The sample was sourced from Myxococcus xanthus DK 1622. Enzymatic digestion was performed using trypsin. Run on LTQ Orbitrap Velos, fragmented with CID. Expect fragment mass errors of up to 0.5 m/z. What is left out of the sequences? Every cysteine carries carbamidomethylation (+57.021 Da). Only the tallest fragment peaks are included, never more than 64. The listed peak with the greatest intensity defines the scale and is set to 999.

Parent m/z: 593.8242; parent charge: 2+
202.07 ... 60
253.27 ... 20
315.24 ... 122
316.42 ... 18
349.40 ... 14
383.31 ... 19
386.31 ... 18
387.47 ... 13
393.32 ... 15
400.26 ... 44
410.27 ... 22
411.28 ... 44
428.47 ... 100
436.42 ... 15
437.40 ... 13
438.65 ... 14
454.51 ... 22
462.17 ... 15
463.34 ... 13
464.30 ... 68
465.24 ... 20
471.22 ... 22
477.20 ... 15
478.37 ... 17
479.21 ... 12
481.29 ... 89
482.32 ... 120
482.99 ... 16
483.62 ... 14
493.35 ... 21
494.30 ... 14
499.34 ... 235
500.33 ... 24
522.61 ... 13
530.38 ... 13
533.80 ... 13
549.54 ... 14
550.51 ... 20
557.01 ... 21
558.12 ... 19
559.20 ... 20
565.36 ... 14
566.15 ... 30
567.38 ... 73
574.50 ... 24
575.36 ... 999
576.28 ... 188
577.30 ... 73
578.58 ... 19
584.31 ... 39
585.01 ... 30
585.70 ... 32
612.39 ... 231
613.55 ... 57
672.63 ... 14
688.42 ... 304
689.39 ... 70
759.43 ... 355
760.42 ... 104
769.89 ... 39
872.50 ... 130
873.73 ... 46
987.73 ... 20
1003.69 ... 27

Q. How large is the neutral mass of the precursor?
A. M = (m/z − 1.00728) × 2 = 1185.634 Da.

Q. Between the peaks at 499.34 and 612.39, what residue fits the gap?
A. Between the peaks lies a gap of 113.05, matching leucine or isoleucine (L/I), for which the residue mass is 113.08.

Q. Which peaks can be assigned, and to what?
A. 575.36 = y5 | 688.42 = y6 +I | 759.43 = y7 +A | 872.50 = y8 +L | 493.35 = y9^2+ +L | 550.51 = y10^2+ +N | 202.07 = b2 +SN | 315.24 = b3 +L | 499.34 = b5 +LA | 612.39 = b6 +I | 410.27 = b4-H2O | 411.28 = b4-NH3 | 481.29 = b5-H2O | 482.32 = b5-NH3 | 400.26 = a4 | 428.47 = b4 or y8-NH3^2+ | 585.01 = precursor-H2O^2+ | 500.33 = b5 isotope | 576.28 = y5 isotope | 613.55 = b6 isotope | 689.39 = y6 isotope | 760.42 = y7 isotope

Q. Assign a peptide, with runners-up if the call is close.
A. SNLLAIPESSR (99%)

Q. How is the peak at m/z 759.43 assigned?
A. The signal at m/z 759.43 corresponds to y7, namely the last 7 residues (AIPESSR), charge 1+.

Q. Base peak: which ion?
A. At m/z 575.36: y5, corresponding to the last 5 residues (PESSR), charge 1+.

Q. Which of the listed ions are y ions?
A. y5, y6, y7, y8, y9 and y10.